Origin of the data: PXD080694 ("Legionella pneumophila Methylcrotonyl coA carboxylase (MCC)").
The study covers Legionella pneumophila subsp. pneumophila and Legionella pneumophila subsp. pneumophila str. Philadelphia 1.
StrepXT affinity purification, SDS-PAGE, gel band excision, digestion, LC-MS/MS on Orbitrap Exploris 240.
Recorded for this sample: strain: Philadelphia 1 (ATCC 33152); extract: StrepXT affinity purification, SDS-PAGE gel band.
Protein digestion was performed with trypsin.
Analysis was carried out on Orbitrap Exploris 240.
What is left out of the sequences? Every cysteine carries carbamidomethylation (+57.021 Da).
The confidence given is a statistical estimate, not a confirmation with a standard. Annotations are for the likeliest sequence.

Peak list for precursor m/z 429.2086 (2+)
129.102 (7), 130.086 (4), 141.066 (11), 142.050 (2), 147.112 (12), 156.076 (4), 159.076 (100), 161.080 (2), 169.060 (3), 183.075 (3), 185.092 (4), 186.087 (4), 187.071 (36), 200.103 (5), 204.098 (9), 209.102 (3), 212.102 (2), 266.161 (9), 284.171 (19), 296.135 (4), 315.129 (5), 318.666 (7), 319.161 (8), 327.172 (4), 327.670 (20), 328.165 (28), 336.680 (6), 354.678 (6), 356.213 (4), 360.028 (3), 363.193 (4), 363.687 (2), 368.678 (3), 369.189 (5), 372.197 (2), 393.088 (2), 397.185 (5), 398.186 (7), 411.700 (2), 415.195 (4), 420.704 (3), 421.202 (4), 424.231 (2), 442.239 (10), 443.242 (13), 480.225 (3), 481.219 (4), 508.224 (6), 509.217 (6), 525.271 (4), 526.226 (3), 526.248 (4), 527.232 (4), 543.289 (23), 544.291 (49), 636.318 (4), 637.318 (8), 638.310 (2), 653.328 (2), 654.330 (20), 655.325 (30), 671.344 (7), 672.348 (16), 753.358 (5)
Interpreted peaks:
| m/z | ion |
|---|---|
| 159.076 | a2 |
| 187.071 | b2 |
| 543.289 | y5 |
| 284.171 | y2 |
| 147.112 | y1 |
| 442.239 | y4 |
| 266.161 | y2-18 |
| 671.344 | y6 |
| 129.102 | y1-18 |
| 200.103 | internal AQ |
| 397.185 | internal TSAH |
| 315.129 | b3 |
| 327.172 | y6-18^2+ |
| 130.086 | y1-17 |
| 296.135 | internal SAH |
| 525.271 | y5-18 |
| 209.102 | internal AH |
| 169.060 | b2-18 |
| 653.328 | y6-18 |
| 424.231 | y4-18 |
Rank 1: DAQTSAHK
Assignment confidence: confident
Mods: none; Chemical formula: C34H56N12O14; Matched intensity: 44%; Bond coverage: 5 of 7; Protein: Biotin carboxylase (lpg1829, Q5ZUG9); Position in protein: 597-604; Neutral mass: 856.403 Da